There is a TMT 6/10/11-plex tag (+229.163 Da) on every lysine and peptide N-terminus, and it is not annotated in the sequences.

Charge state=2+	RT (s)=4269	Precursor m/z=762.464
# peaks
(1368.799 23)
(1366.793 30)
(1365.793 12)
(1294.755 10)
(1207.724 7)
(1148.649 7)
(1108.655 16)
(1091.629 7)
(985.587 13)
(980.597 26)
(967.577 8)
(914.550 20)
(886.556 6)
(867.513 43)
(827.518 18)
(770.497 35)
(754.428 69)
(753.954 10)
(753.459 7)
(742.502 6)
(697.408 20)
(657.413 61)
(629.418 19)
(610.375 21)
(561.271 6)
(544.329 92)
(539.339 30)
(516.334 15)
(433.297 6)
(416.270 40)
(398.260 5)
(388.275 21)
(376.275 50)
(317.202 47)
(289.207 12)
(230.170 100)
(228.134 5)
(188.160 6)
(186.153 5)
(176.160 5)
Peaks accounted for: 376.28 (y1), 539.34 (y2), 610.38 (y3), 697.41 (y4), 754.43 (y5), 867.51 (y6), 980.60 (y7), 1108.66 (y8), 1207.72 (y9), 317.20 (b1), 416.27 (b2), 544.33 (b3), 657.41 (b4), 770.50 (b5), 827.52 (b6), 914.55 (b7), 985.59 (b8), 1148.65 (b9), 1091.63 (y8-NH3), 398.26 (b2-H2O), 967.58 (b8-H2O), 289.21 (a1), 388.28 (a2), 516.33 (a3), 629.42 (a4), 742.50 (a5), 886.56 (a7), 753.46 (parent-H2O 2+), 753.95 (parent-NH3 2+), 228.13 (int VQ), 230.17 (tag ion)
Interpretation: SVQLLGSAYK (prob. 99%)
Modifications: only the fixed ones | Elemental formula: C64[13C]8H120N14[15N]2O19 | Matched intensity: 89% | Backbone bonds with an ion: 9 of 9 | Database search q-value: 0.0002 | Protein match: Synaptotagmin 1 (Syt1, P21521) | Observed mass: 1522.913 Da | Order not shown by the fragments: none

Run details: The biological material was derived from Drosophila melanogaster. Sample conditions: run type: fraction series; strain: w1118; material: thorax (skeletal muscle), male; mixed conditions: age 1 week and 8 weeks; fraction: 9. The proteins underwent trypsin digestion. Spectra from Orbitrap Fusion, fragmentation method HCD.